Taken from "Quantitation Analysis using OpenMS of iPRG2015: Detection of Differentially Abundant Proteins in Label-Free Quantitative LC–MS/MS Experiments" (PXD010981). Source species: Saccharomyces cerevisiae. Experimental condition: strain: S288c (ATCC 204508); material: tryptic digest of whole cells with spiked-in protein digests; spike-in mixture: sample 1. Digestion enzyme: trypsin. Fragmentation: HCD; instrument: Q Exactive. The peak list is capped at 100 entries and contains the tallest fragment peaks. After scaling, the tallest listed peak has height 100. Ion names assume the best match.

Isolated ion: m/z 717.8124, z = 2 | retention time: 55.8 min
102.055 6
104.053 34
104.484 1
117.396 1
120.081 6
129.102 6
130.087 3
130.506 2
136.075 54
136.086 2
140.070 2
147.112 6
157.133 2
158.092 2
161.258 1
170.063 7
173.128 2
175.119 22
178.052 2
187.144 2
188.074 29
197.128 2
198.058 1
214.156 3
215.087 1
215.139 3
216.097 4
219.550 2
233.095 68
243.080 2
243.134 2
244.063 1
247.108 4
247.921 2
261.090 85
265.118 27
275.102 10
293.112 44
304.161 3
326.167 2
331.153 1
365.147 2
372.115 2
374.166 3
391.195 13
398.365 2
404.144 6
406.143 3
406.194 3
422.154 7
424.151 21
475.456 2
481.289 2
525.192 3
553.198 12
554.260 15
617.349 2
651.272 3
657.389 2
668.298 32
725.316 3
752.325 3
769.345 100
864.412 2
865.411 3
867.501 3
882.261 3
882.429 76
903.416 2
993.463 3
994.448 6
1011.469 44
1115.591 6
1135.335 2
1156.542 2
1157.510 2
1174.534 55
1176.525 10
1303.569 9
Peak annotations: y1 +R (175.119); y2 +E (304.161); y3 +S (391.195); y4 +Y (554.260); y5 +N (668.298); y6 +T (769.345); y7 +I (882.429); y8 +E (1011.469); y9 +Y (1174.534); y10 +E (1303.569); b2 +ME (261.090); b3 +Y (424.151); b4 +E (553.198); y1-NH3 (158.092); y3-NH3 (374.166); y5-NH3 (651.272); y6-NH3 (752.325); y7-H2O (864.412); y7-NH3 (865.411); y8-H2O (993.463); y8-NH3 (994.448); y9-NH3 (1157.510); b2-H2O (243.080); b3-H2O (406.143); a2 (233.095); int. IT-CO (187.144); int. IT-H2O (197.128); int. IT (215.139); int. TN (216.097); int. EI (243.134); int. EY-CO (265.118); int. EY-H2O (275.102); int. EY (293.112); int. NYS (365.147); int. EYE-H2O (404.144); int. YEI (406.194); int. EYE (422.154); imm(E) (102.055); imm(M) (104.053); imm(Y) (136.075)
Proposed sequence: MEYEITNYSER
Posterior probability: 99%
Not ruled out: -
Calculated mass: 1433.6133 Da
Error: -2.1 ppm
Cleavages seen: 10 of 10
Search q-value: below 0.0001
Measured neutral mass: 1433.610 Da